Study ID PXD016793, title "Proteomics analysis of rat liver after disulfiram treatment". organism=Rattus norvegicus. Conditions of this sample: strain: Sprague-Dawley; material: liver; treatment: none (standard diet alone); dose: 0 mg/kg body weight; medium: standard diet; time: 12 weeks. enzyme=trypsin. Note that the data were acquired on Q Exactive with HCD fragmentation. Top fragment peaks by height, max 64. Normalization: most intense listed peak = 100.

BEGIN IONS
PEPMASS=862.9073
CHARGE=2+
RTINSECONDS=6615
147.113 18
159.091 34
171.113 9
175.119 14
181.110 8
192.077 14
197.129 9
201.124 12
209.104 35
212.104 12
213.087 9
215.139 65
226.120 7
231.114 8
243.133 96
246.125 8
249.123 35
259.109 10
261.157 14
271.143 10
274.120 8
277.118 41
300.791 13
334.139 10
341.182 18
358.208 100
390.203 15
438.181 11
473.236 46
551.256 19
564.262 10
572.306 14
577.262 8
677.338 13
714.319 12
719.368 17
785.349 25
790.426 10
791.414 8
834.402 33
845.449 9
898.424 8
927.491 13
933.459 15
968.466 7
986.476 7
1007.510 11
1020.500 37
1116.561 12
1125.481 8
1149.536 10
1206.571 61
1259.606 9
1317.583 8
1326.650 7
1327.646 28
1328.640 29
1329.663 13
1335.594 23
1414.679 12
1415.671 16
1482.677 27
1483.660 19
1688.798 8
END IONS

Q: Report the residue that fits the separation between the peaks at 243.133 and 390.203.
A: The two peaks differ by 147.070; this matches phenylalanine (F), residue mass 147.068.

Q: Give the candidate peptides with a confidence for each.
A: IEFEGQ[Deamidated]SVDFVDPNK (prob. 99%)

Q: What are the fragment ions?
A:
147.11  y1
212.10  internal PN
213.09  internal DP
215.14  a2
243.13  b2
249.12  internal EF-CO
259.11  internal EF-H2O
261.16  y2
277.12  internal EF
334.14  internal FEG
341.18  y3-NH3
358.21  y3
390.20  b3
473.24  y4
572.31  y5
719.37  y6
834.40  y7
933.46  y8
1020.50  y9
1149.54  y10
1206.57  y11
1317.58  y12-H2O
1335.59  y12
1482.68  y13

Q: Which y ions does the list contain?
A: y1, y2, y3, y4, y5, y6, y7, y8, y9, y10, y11, y12 and y13.

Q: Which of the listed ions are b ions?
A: b2 and b3.